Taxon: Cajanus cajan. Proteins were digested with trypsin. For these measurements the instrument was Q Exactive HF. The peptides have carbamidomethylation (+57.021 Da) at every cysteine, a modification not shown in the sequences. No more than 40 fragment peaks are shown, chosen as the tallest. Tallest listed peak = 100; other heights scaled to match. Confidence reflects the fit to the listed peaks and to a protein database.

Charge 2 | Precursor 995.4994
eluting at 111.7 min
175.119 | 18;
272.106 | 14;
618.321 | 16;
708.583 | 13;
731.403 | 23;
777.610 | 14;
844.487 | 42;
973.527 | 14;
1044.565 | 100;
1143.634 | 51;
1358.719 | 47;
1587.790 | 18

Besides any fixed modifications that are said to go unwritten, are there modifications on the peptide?
Negative.

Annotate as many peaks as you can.
1044.565,y9
1143.634,y10
1358.719,y12
844.487,y7
731.403,y6
1587.790,y14
175.119,y1
618.321,y5
272.106,b3-H2O
973.527,y8

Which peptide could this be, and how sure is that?
ASMLNDSQVAEILNEISR (99%)

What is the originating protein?
Armadillo-like repeats domain-containing protein (KK1_032650, A0A151RTB2), residues 209 to 226.

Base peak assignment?
m/z 1044.565 is identified as y9, representing the last 9 residues (AEILNEISR), charge 1+.

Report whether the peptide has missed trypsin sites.
There are none.

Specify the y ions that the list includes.
y1, y5, y6, y7, y8, y9, y10, y12 and y14.